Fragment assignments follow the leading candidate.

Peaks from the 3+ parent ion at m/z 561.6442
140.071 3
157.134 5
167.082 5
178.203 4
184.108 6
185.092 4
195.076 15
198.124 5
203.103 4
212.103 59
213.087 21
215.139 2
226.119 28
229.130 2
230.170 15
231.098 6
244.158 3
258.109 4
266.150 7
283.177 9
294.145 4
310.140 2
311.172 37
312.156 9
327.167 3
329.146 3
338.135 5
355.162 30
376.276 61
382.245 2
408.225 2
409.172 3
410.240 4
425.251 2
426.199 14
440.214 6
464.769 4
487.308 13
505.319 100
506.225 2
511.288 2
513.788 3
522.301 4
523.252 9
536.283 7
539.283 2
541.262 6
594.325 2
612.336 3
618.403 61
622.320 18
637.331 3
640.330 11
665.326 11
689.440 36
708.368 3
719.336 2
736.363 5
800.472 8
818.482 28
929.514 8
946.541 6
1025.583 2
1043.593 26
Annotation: 184.108 (int(PN-CO)) | 198.124 (int(PQ-CO)) | 203.103 (a(2)) | 212.103 (int(PN)) | 213.087 (b(2)-H2O) | 226.119 (int(PQ)) | 230.170 (intact tag) | 231.098 (b(2)) | 244.158 (y(2)-H2O++) | 258.109 (int(QE)) | 311.172 (int(VPN)) | 312.156 (b(3)-H2O) | 329.146 (int(QEA)) | 355.162 (int(PQE)) | 376.276 (y(1)) | 408.225 (int(PNVP)) | 410.240 (int(VPNV)) | 426.199 (int(PQEA)) | 464.769 (y(6)-H2O++) | 487.308 (y(2)-H2O) | 505.319 (y(2)) | 513.788 (y(7)-NH3++) | 522.301 (y(7)++) | 523.252 (b(5)-H2O) | 536.283 (int(PNVPQ)) | 539.283 (int(PQEAL)) | 541.262 (b(5)) | 612.336 (a(6)) | 618.403 (y(3)) | 622.320 (b(6)-H2O) | 640.330 (b(6)) | 665.326 (int(PNVPQE)) | 689.440 (y(4)) | 800.472 (y(5)-H2O) | 818.482 (y(5)) | 929.514 (y(6)-NH3) | 946.541 (y(6)) | 1025.583 (y(7)-H2O) | 1043.593 (y(7))
Best hit: ETVPNVPQEALEK(tmt)
Match confidence: 0.99
Molecular formula: C71[13C]4H124N17[15N]O25; Precursor mass error: +1.1 ppm; Matched intensity: 87%; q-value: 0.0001; Protein's organism: Mus musculus

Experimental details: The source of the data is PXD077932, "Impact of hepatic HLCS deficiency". This sample is of Mus musculus origin. The sample: run type: fraction series; material: liver; genotype: Hlcs floxed; time: 24 h fasted; tmt mix: eGFP-injected control and iCre-injected Hlcs liver knockout; fraction: 8. Proteins were subjected to digestion with trypsin. Note that the data were acquired on Orbitrap Fusion Lumos with HCD fragmentation.